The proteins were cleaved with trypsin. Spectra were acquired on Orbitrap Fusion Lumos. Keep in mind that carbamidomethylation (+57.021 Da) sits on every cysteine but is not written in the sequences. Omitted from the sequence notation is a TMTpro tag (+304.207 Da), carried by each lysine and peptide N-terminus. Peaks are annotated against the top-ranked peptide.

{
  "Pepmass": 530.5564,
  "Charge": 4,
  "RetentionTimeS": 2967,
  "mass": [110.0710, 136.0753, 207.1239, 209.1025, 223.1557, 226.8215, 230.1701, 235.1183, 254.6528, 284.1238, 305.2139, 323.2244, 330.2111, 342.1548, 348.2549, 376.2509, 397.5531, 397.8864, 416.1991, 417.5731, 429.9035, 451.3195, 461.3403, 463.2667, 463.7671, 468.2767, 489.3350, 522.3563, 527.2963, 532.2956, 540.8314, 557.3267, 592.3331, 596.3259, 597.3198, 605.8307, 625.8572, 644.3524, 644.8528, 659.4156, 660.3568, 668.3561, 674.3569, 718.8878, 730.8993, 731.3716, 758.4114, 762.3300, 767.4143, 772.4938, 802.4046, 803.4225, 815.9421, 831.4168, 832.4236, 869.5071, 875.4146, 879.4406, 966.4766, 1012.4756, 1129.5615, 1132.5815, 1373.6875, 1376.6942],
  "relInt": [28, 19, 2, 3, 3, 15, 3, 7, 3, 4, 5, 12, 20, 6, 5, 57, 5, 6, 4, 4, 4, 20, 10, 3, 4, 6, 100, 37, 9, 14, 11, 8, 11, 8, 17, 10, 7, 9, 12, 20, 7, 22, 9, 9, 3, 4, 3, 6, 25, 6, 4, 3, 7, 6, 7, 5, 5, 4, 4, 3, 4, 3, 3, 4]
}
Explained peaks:
  110.07 immonium H
  209.10 internal-HA
  284.12 internal-PGE
  305.21 intact tag
  330.21 y(3) 2+
  342.15 internal-HGF
  348.25 a(1)
  376.25 b(1)
  417.57 y(8) 3+
  451.32 y(1)
  461.34 a(2)
  489.34 b(2)
  522.36 y(2)
  532.30 b(8) 2+
  557.33 y(7) 2+
  605.83 b(9) 2+
  625.86 y(8) 2+
  659.42 y(3)
  674.36 b(10) 2+
  718.89 y(10) 2+
  730.90 b(11) 2+
  758.41 y(11)-H2O 2+
  767.41 y(11) 2+
  772.49 y(4)
  815.94 y(12) 2+
  869.51 b(6)
Best match: ALPPGEHGFHIHAK
Match probability: 99%
Molecular formula: C86[13C]14H153N23[15N]4O23
Precursor mass error: -0.9 ppm
Share of listed intensity explained: 62%
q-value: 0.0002
Measured neutral mass: 2118.196 Da